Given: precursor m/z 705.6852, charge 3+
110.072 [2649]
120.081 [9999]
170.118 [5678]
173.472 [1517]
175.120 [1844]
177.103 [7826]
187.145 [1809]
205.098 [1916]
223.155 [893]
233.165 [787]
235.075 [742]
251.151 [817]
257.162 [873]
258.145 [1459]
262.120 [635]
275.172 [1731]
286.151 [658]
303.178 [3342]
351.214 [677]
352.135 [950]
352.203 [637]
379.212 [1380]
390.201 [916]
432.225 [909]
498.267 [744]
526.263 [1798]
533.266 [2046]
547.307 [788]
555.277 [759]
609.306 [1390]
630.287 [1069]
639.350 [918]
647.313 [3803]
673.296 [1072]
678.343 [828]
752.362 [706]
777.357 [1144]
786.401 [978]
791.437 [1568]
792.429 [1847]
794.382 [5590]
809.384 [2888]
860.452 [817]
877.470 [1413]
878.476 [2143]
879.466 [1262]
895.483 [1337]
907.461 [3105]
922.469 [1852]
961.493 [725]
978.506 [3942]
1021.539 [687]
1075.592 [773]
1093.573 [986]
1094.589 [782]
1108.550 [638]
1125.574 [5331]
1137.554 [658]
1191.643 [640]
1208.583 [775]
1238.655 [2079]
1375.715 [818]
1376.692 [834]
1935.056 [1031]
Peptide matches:
* GFM[Oxidation]SSK[hydroxyisobutyryl]HIFALFNTEQR (confidence 0.90)
Mods: oxidation on M3 and hydroxyisobutyrylation on K6
Elemental formula: C95H143N25O28S
Monoisotopic mass: 2114.0255 Da
Precursor mass error: +3.9 ppm
Intensity explained: 58%
Protein match: Dynamin-1 (Dnm1, P39053)
Peak labels: 110.07 (immonium H); 120.08 (immonium F); 175.12 (y1); 177.10 (a2); 205.10 (b2); 223.16 (int(HI-CO)); 235.08 (int(M[Oxidation]S)); 251.15 (int(HI)); 262.12 (int(FN)); 286.15 (y2-NH3); 303.18 (y2); 352.14 (b3); 432.23 (y3); 526.26 (int(SSK[hydroxyisobutyryl]H)); 533.27 (y4); 630.29 (y5-NH3); 647.31 (y5); 777.36 (y6-NH3); 794.38 (y6); 907.46 (y7); 978.51 (y8); 1108.55 (y9-NH3); 1125.57 (y9); 1137.55 (b9); 1208.58 (b10); 1238.66 (y10); 1375.72 (y11)

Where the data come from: Origin (species): Mus musculus. The proteins had been digested by trypsin. Recorded with HCD fragmentation (instrument: Q Exactive Plus).